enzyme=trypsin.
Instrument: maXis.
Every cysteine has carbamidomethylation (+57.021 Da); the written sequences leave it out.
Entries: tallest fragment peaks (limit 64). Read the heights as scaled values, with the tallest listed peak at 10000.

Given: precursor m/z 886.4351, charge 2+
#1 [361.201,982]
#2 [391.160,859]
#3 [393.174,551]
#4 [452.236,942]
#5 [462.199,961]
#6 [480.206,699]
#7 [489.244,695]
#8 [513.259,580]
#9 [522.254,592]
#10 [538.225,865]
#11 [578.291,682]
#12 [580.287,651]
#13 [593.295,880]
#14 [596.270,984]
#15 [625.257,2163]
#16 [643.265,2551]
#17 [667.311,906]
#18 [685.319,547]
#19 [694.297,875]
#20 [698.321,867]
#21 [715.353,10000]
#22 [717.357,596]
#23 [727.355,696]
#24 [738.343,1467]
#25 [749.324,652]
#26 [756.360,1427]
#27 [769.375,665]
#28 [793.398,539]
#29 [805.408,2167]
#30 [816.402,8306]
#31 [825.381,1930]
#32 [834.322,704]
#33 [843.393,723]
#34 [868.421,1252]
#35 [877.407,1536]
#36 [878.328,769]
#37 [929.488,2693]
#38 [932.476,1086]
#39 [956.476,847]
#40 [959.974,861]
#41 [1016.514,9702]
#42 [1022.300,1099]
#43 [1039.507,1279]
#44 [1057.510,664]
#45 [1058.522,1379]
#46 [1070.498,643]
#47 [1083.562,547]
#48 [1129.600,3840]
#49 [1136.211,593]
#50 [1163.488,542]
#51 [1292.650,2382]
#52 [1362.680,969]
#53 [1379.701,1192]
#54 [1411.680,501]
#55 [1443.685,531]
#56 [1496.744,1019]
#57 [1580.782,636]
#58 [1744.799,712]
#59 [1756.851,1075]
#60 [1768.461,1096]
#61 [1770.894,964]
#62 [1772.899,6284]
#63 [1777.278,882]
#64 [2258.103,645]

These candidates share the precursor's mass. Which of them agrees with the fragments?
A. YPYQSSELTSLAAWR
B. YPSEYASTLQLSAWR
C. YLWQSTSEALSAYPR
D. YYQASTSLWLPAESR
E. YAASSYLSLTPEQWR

Option: E; peptide: YAASSYLSLTPEQWR. How many b and y ions match? 2 for A, 2 for B, 1 for C, 0 for D and 17 for E.

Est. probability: 0.99
Ion assignments: 715.353 [y(5)]; 1016.514 [y(8)]; 816.402 [y(6)]; 1129.600 [y(9)]; 929.488 [y(7)]; 643.265 [b(6)]; 1292.650 [y(10)]; 625.257 [b(6)-H2O]; 825.381 [b(8)-H2O]; 738.343 [b(7)-H2O]; 756.360 [b(7)]; 1039.507 [b(10)-H2O]; 1379.701 [y(11)]; 361.201 [y(2)]; 1362.680 [y(11)-NH3]; 462.199 [b(5)-H2O]; 698.321 [y(5)-NH3]; 956.476 [b(9)]; 843.393 [b(8)]; 480.206 [b(5)]; 769.375 [y(13)(2+)]; 1057.510 [b(10)]; 393.174 [b(4)]; 1411.680 [b(13)]